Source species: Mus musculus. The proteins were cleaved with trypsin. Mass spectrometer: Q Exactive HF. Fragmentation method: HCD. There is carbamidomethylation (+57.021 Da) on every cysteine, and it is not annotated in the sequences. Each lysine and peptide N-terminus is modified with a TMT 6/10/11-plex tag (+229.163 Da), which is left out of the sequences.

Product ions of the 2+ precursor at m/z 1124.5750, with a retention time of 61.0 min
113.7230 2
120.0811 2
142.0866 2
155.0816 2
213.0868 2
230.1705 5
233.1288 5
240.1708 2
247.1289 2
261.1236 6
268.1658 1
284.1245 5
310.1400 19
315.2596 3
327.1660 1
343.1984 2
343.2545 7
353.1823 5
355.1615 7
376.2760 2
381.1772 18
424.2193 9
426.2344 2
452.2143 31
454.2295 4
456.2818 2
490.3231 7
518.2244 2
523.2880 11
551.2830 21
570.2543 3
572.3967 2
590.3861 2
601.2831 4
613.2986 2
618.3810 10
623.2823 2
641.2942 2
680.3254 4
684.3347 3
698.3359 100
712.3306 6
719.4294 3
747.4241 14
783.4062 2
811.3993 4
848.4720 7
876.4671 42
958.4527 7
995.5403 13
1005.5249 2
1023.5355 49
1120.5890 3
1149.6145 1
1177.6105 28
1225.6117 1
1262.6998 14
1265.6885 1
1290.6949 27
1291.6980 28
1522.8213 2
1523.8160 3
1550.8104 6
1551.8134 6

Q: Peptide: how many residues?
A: The peptide has 18 residues.

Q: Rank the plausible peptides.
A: LFQEEFPGIPYPPDAAVE
P(correct): 99%
Other possibilities: none

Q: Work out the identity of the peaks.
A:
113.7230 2 ?
120.0811 2 F immonium
142.0866 2 ?
155.0816 2 int(PG)
213.0868 2 int(PD)
230.1705 5 cleaved tag
233.1288 5 int(PY-CO)
240.1708 2 ?
247.1289 2 y(2)
261.1236 6 int(PY)
268.1658 1 int(PGI)
284.1245 5 int(PDA)
310.1400 19 int(PPD)
315.2596 3 a(1)
327.1660 1 ?
343.1984 2 ?
343.2545 7 b(1)
353.1823 5 ?
355.1615 7 int(PDAA)
376.2760 2 ?
381.1772 18 int(PPDA)
424.2193 9 ?
426.2344 2 ?
452.2143 31 int(PPDAA)
454.2295 4 int(PDAAV)
456.2818 2 ?
490.3231 7 b(2)
518.2244 2 ?
523.2880 11 ?
551.2830 21 int(PPDAAV)
570.2543 3 int(PYPPD)
572.3967 2 ?
590.3861 2 a(3)
601.2831 4 y(6)
613.2986 2 ?
618.3810 10 b(3)
623.2823 2 ?
641.2942 2 int(PYPPDA)
680.3254 4 y(7)-H2O
684.3347 3 ?
698.3359 100 y(7)
712.3306 6 ?
719.4294 3 a(4)
747.4241 14 b(4)
783.4062 2 ?
811.3993 4 ?
848.4720 7 a(5)
876.4671 42 b(5)
958.4527 7 y(9)
995.5403 13 a(6)
1005.5249 2 b(6)-H2O
1023.5355 49 b(6)
1120.5890 3 b(7)
1149.6145 1 a(8)
1177.6105 28 b(8)
1225.6117 1 y(12)
1262.6998 14 a(9)
1265.6885 1 ?
1290.6949 27 b(9)
1291.6980 28 b(9) isotope
1522.8213 2 a(11)
1523.8160 3 a(11) isotope
1550.8104 6 b(11)
1551.8134 6 b(11) isotope

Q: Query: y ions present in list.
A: y2, y6, y7, y9 and y12.

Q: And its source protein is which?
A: Hemopexin (Hpx, Q91X72), residues 130 to 147 (other genes whose proteins hold it: 1).

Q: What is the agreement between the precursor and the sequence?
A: We calculate m/z 1124.5724, so the error is +2.3 ppm.

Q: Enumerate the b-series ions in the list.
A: b1, b2, b3, b4, b5, b6, b7, b8, b9 and b11.